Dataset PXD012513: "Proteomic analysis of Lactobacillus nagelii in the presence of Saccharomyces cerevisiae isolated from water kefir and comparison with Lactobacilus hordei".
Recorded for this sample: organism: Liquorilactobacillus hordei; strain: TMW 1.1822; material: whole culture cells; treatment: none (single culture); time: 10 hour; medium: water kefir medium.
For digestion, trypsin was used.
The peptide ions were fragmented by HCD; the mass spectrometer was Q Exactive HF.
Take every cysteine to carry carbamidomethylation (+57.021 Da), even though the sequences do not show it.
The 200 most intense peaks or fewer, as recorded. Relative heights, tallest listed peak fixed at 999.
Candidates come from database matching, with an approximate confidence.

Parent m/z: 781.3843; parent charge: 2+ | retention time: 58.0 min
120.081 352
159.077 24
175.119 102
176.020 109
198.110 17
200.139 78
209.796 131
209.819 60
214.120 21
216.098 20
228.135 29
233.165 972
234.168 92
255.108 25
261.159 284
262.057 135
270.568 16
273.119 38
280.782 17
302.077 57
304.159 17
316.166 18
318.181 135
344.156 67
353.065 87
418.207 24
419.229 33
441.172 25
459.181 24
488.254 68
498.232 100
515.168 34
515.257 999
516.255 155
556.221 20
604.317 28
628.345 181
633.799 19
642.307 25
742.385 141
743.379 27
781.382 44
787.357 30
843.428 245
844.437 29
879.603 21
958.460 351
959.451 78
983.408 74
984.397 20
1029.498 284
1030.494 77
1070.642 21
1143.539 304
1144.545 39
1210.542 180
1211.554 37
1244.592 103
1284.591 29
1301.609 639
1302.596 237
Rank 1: FIGTNADTNLPNER (confidence 99%)
Elemental formula: C66H104N20O24; Calculated monoisotopic mass: 1560.7532 Da; Backbone bonds with an ion: 12 of 13; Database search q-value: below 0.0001; Measured neutral mass: 1560.754 Da; Stretches of unproven order: F1-I2
What each peak is: Imm-F (120.081), int GT (159.077), y1 (175.119), int NL-CO (200.139), int TN (216.098), int NL (228.135), a2 (233.165), a2 isotope (234.168), int GTN-H2O (255.108), b2 (261.159), int GTN (273.119), y2 (304.159), b3 (318.181), int GTNA (344.156), y3 (418.207), b4 (419.229), y4-NH3 (498.232), y4 (515.257), y5 (628.345), y12-H2O^2+ (642.307), y6 (742.385), p^2+ (781.382), y7 (843.428), y7 isotope (844.437), y8 (958.460), y9 (1029.498), y9 isotope (1030.494), y10 (1143.539), y10 isotope (1144.545), y11 (1244.592), y12-NH3 (1284.591), y12 (1301.609)